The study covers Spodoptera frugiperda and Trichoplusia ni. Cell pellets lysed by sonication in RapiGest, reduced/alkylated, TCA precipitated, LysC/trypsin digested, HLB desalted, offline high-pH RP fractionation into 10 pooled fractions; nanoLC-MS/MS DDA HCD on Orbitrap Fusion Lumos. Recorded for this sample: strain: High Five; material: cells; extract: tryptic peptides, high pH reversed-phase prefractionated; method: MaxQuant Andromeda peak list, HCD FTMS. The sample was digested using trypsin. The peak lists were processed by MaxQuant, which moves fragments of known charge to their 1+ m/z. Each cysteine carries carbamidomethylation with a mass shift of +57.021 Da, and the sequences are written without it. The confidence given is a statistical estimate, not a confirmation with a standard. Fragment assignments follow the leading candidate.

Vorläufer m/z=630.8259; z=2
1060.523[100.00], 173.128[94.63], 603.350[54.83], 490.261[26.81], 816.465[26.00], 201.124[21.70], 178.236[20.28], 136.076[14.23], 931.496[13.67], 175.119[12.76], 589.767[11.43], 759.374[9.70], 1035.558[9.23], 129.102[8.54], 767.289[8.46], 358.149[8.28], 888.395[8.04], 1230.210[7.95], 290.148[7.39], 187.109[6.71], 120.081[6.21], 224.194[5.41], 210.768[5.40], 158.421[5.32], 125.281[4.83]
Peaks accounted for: a2+ 173.128; y1+ 175.119; b2+ 201.124; y2+ 290.148; y4+ 490.261; y5+ 603.350; y7+ 816.465; y8+ 931.496; y9+ 1060.523
Peptide call: SIEDNVISIDR
Reliability: 99%
Other contenders: -
Modifications: none
Formula: C52H89N15O21
Precursor mass error: +1.2 ppm
Explained intensity: 72%
Residues the ladder does not order: S1-I2, N5-V6, S8-I9